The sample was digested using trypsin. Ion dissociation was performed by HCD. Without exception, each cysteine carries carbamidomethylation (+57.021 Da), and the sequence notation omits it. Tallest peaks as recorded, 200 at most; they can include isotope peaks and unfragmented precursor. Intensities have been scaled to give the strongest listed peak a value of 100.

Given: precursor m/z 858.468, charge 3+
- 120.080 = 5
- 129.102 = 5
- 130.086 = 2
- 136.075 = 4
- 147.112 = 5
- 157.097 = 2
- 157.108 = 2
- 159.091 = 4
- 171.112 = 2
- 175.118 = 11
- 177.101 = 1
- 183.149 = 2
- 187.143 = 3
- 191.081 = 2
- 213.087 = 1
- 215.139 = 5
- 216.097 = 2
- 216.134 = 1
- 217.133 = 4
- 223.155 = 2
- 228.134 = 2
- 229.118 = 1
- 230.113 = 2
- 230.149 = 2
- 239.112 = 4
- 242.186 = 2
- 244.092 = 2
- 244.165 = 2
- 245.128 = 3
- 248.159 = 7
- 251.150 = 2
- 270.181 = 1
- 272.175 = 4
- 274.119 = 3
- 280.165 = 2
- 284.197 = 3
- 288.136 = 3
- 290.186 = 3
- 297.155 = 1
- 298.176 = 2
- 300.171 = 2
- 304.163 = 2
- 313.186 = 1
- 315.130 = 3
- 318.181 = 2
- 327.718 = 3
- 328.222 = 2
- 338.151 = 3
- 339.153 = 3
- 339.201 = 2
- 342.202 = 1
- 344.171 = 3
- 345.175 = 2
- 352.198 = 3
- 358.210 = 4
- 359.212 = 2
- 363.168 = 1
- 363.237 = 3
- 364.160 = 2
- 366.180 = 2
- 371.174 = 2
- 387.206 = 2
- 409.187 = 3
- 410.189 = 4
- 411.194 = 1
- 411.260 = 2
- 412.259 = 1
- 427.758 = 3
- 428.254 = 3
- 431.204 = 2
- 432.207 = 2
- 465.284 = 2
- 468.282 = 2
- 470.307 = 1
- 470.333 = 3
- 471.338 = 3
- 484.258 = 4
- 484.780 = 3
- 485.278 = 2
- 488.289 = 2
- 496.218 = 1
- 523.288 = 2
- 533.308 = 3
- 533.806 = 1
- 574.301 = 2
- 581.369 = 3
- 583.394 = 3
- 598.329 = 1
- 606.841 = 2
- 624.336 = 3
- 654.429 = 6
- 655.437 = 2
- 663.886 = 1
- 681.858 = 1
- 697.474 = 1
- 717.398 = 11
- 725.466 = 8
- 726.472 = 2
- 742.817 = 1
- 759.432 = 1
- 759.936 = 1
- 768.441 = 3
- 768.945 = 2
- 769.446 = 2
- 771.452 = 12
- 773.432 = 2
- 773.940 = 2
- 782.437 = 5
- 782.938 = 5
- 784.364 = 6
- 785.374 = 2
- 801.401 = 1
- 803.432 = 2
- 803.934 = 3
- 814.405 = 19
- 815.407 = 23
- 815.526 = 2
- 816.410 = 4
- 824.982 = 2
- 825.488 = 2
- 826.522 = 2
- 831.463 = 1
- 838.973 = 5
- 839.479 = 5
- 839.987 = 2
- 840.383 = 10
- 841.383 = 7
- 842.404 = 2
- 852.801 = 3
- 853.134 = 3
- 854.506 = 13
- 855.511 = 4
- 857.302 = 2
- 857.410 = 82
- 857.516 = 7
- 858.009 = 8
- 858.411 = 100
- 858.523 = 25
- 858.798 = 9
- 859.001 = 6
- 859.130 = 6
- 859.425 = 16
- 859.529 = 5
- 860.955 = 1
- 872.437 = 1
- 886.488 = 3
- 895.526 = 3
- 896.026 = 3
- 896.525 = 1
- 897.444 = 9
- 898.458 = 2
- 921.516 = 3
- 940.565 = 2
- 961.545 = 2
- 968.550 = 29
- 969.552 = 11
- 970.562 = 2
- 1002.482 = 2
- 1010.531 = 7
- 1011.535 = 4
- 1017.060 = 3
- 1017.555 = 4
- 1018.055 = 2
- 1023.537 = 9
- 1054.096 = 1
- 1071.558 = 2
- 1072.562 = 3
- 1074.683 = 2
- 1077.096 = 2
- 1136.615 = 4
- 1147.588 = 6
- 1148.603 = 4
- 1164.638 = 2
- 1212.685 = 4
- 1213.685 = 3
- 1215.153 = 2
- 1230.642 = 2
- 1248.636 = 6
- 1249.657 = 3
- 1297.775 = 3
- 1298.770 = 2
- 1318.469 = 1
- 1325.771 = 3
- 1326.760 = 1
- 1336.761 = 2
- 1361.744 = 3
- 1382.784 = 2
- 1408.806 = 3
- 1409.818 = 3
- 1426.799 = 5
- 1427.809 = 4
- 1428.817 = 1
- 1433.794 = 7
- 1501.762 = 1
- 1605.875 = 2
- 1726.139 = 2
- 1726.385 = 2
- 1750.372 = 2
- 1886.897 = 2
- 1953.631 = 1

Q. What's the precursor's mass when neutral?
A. Neutral mass: 2572.382 Da; formula: (m/z − 1.00728) × 3.

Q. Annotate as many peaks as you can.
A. 147.112 y1, 248.159 y2, 523.288 y4, 624.336 y5, 784.364 y6, 897.444 y7, 1010.531 y8, 1147.588 y9, 574.301 y9^2, 1248.636 y10, 1361.744 y11, 803.432 y13^2, 470.307 b4, 583.394 b5, 654.429 b6, 327.718 b6^2, 725.466 b7, 363.237 b7^2, 854.506 b8, 427.758 b8^2, 968.550 b9, 484.780 b9^2, 533.308 b10^2, 1212.685 b11, 606.841 b11^2, 1325.771 b12, 1426.799 b13, 782.437 b14^2, 838.973 b15^2, 895.526 b16^2, 129.102 y1-H2O, 130.086 y1-NH3, 230.149 y2-H2O, 358.210 y3-H2O, 304.163 y5-NH3^2, 1230.642 y10-H2O, 120.080 b2-NH3^2, 598.329 b11-NH3^2, 1408.806 b13-H2O, 773.432 b14-H2O^2, 1017.060 b18-H2O^2, 697.474 a7, 852.801 parent-NH3^3, 187.143 internal LT-CO, 215.139 internal LT, 216.097 internal EN-CO, 217.133 internal PF-CO, 223.155 internal HL-CO, 230.113 internal QT, 239.112 internal TH, 244.092 internal EN, 245.128 internal PF, 251.150 internal HL, 274.119 internal IC, 315.130 internal AEN, 328.222 internal LTL, 352.198 internal LTH, 387.206 internal LIC, 465.284 internal LTHL, 359.212 y3-H2O iso1, 485.278 b9^2 iso1, 533.806 b10^2 iso1, 655.437 b6 iso1, 726.472 b7 iso1, 773.940 b14-H2O^2 iso1, 782.938 b14^2 iso1, 785.374 y6 iso1, 803.934 y13^2 iso1, 839.479 b15^2 iso1, 839.987 b15^2 iso2, 853.134 parent-NH3^3 iso1, 855.511 b8 iso1, 896.026 b16^2 iso1, 896.525 b16^2 iso2, 969.552 b9 iso1, 970.562 b9 iso2, 1011.535 y8 iso1, 1017.555 b18-H2O^2 iso1, 1018.055 b18-H2O^2 iso2, 1213.685 b11 iso1, 1409.818 b13-H2O iso1, 1427.809 b13 iso1, 1428.817 b13 iso2

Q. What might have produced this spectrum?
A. RVLTLAAENPFLTHLICTFQTK
Certainty: confident, 99%

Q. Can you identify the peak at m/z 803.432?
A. The identity of the m/z 803.432 peak is y13^2: the last 13 residues (PFLTHLICTFQTK), charge 2+.

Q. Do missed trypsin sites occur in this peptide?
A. The missed-cleavage count is 1, with no cut after R1.

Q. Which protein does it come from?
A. Protein kinase C delta type (PRKCD, Q05655), residues 399 to 420.